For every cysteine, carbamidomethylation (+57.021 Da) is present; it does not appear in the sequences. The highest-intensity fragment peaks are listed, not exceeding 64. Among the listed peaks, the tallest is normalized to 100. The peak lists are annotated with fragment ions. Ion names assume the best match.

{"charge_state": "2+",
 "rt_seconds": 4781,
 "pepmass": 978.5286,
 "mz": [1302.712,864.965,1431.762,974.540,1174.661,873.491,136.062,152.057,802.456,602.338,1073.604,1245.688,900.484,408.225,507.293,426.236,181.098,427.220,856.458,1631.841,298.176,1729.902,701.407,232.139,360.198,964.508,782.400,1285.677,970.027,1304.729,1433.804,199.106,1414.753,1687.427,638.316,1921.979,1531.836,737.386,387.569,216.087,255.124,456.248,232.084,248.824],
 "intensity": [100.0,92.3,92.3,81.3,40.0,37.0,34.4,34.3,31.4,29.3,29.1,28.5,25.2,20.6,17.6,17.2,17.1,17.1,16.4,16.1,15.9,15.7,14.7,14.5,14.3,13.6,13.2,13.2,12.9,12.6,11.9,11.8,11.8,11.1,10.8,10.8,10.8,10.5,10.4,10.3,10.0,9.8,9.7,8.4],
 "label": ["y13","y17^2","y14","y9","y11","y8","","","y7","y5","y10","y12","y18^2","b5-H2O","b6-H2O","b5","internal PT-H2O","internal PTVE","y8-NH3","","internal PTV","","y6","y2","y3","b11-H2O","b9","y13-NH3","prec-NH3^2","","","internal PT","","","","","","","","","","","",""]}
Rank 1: VGAPTVEGATVTATVNKQGR [almost certain, 99%]
Modified residues: none; Calculated mass: 1955.0436 Da; Error: -0.5 ppm; Intensity explained: 77%; Backbone bonds with an ion: 15 of 19; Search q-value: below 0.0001; Protein's organism: Staphylococcus aureus; Precursor neutral mass: 1955.043 Da; Residues the ladder does not order: V1-G2, P4-T5, N16-K17, G19-R20

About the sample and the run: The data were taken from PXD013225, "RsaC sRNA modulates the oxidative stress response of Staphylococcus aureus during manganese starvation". Sample from Staphylococcus aureus. Enzyme: trypsin.